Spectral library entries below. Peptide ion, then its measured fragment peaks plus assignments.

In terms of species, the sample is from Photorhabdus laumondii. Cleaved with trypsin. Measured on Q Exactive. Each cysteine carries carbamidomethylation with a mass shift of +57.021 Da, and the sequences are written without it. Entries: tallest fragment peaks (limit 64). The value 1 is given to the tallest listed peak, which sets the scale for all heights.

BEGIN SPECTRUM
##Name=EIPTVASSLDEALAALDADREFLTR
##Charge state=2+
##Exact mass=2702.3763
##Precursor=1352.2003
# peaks
	moz = 215.139 I = 0.04 id = a2
	moz = 280.165 I = 0.04
	moz = 369.214 I = 0.04 id = int(PTVA)
	moz = 486.292 I = 0.03
	moz = 522.293 I = 0.06 id = b5-H2O
	moz = 536.319 I = 0.09 id = y4
	moz = 611.344 I = 0.03 id = b6
	moz = 665.363 I = 0.06 id = y5
	moz = 771.388 I = 0.07
	moz = 781.419 I = 0.09 id = y14++
	moz = 804.441 I = 0.03 id = y6-NH3
	moz = 821.463 I = 0.35 id = y6
	moz = 845.942 I = 0.61 id = y15++
	moz = 900.429 I = 0.03
	moz = 903.453 I = 0.03 id = y16++
	moz = 971.480 I = 0.04
	moz = 989.517 I = 0.08 id = y8-H2O
	moz = 1004.019 I = 0.03
	moz = 1007.528 I = 0.42 id = y8
	moz = 1013.506 I = 0.05 id = b10
	moz = 1042.513 I = 0.03
	moz = 1082.524 I = 0.03 id = y20++
	moz = 1105.529 I = 0.03 id = y9-NH3
	moz = 1122.549 I = 0.03 id = y9
	moz = 1142.561 I = 0.04 id = b11
	moz = 1155.591 I = 0.03
	moz = 1187.688 I = 0.03
	moz = 1195.580 I = 0.03 id = b12-H2O
	moz = 1203.563 I = 0.03
	moz = 1213.603 I = 0.06 id = b12
	moz = 1214.588 I = 0.03 id = b23++
	moz = 1222.624 I = 0.06 id = y23-NH3++
	moz = 1231.138 I = 0.21 id = y23++
	moz = 1287.689 I = 0.11 id = y24++
	moz = 1289.648 I = 0.04 id = y11-NH3
	moz = 1323.676 I = 0.03
	moz = 1324.653 I = 0.03
	moz = 1326.690 I = 0.05 id = b13
	moz = 1330.186 I = 0.09
	moz = 1334.199 I = 0.04
	moz = 1334.693 I = 0.07
	moz = 1337.699 I = 0.04
	moz = 1343.192 I = 1.00 id = prec-H2O++
	moz = 1344.659 I = 0.10
	moz = 1360.688 I = 0.05 id = y12-NH3
	moz = 1377.724 I = 0.03 id = y12
	moz = 1397.719 I = 0.04 id = b14
	moz = 1417.725 I = 0.03
	moz = 1455.735 I = 0.03
	moz = 1468.750 I = 0.04 id = b15
	moz = 1473.764 I = 0.03 id = y13-NH3
	moz = 1544.816 I = 0.03 id = y14-NH3
	moz = 1561.833 I = 0.04 id = y14
	moz = 1673.868 I = 0.03 id = y15-NH3
	moz = 1690.874 I = 0.09 id = y15
	moz = 1696.873 I = 0.05 id = b17
	moz = 1788.881 I = 0.03 id = y16-NH3
	moz = 1882.917 I = 0.03 id = b19
	moz = 1930.845 I = 0.03
	moz = 2147.086 I = 0.04 id = y20-NH3
	moz = 2168.103 I = 0.04 id = b21
	moz = 2169.070 I = 0.04
	moz = 2529.379 I = 0.03
	moz = 2530.204 I = 0.03
END SPECTRUM
Certainty: 99%